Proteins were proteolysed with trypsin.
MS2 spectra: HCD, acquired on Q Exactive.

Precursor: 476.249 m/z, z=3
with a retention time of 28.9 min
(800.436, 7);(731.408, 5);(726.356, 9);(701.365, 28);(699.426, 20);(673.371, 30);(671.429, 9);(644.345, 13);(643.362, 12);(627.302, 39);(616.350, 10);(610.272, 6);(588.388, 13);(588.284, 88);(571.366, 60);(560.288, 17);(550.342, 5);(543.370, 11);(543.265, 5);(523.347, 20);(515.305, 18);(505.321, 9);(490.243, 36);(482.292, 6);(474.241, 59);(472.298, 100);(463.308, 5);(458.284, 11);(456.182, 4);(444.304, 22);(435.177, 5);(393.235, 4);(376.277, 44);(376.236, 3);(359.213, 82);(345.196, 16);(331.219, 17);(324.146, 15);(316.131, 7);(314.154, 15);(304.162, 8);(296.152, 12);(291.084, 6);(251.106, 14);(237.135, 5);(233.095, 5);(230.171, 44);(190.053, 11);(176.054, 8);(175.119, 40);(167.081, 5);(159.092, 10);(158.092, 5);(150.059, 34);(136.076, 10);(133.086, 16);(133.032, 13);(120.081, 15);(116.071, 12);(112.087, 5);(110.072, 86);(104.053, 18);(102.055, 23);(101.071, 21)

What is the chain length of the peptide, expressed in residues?
It has 9 residues.

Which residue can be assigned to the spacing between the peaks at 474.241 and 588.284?
gap=114.043; residue=asparagine (N); residue mass=114.043

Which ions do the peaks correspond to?
175.119: y1 +R | 304.162: y2 +E | 490.243: y3 +W | 627.302: y4 +H | 314.154: y4++ | 359.213: b1 +(+229.16)-E | 474.241: b2 +D | 588.284: b3 +N | 701.365: b4 +L | 800.436: b5 +V | 158.092: y1-NH3 | 610.272: y4-NH3 | 331.219: a1 | 560.288: a3 | 673.371: a4 | 237.135: internal VH | 296.152: internal HW-CO | 316.131: internal WE | 324.146: internal HW | 102.055: E immonium | 110.072: H immonium | 112.087: R-NH3 immonium | 159.092: W immonium | 230.171: cleaved tag

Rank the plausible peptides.
1) (+229.16)-EDNLVHWER	99%

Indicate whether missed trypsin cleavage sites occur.
None present.

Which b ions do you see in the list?
b1, b2, b3, b4 and b5.